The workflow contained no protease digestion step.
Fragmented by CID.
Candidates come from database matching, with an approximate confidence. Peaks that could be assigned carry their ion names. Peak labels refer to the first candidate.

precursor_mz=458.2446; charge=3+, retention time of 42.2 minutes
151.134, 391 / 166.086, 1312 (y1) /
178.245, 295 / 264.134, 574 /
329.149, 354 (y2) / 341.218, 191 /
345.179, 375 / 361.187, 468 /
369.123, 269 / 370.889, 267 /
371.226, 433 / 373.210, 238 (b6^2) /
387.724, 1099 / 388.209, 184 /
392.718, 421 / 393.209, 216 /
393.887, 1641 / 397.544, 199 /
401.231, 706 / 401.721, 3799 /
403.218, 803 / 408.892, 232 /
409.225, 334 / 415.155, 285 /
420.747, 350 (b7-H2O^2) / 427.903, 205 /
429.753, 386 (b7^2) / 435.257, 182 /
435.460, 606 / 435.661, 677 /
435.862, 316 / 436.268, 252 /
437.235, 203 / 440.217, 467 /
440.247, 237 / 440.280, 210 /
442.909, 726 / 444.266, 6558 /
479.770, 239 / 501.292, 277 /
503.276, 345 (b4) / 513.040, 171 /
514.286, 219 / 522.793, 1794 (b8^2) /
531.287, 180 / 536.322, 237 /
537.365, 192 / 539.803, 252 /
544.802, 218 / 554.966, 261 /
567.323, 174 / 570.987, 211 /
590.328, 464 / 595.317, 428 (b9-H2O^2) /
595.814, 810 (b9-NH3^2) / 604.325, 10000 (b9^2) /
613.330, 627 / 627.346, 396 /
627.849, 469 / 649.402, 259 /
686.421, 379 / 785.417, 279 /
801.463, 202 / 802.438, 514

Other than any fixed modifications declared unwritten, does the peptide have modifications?
No reportable modification.

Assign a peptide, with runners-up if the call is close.
SRMKNKLWYF, confident

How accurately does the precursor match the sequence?
Taking 458.2447 as the calculated m/z, the error equals -0.1 ppm.